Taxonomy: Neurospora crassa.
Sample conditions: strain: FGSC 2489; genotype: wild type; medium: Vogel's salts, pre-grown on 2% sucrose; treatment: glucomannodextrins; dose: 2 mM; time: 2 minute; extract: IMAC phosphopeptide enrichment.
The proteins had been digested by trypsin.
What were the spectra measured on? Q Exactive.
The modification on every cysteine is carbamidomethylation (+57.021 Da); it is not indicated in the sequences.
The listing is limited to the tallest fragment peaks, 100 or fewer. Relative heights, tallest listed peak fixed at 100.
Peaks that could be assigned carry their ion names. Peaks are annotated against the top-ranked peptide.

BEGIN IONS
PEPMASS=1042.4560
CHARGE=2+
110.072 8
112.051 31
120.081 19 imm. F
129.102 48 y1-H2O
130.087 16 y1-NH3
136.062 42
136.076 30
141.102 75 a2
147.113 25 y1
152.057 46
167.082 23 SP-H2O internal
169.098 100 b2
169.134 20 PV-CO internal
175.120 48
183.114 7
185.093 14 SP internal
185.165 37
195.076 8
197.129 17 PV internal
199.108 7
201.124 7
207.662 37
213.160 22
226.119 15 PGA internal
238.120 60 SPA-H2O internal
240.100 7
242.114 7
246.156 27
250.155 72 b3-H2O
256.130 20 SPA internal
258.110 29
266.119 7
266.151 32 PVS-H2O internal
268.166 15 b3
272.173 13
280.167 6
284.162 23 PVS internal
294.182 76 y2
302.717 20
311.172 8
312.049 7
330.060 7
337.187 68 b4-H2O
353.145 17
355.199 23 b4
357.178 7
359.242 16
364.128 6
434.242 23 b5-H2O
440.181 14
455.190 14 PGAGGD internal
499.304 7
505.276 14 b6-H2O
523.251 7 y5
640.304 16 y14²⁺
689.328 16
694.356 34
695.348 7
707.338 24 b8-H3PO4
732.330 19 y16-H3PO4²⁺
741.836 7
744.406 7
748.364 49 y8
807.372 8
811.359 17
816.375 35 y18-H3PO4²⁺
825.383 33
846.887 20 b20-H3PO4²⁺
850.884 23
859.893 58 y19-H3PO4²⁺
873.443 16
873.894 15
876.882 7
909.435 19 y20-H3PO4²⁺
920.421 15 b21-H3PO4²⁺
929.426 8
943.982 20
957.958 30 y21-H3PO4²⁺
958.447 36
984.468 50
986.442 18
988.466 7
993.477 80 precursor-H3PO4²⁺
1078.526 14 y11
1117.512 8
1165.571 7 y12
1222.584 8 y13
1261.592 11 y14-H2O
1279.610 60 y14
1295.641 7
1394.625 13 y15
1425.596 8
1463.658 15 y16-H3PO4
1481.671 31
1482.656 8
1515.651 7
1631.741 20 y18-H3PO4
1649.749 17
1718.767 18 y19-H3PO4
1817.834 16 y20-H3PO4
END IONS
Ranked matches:
1. APVSPAS(ph)DGGSSSRPGAGGDFK - likely
2. APVS(ph)PASDGGSSSRPGAGGDFK - long shot
The site of the modification is ambiguous.
Protein: Calcineurin binding protein (NCU01504, Q1K5K7) | Location: 212-233 | Measured neutral mass: 2082.897 Da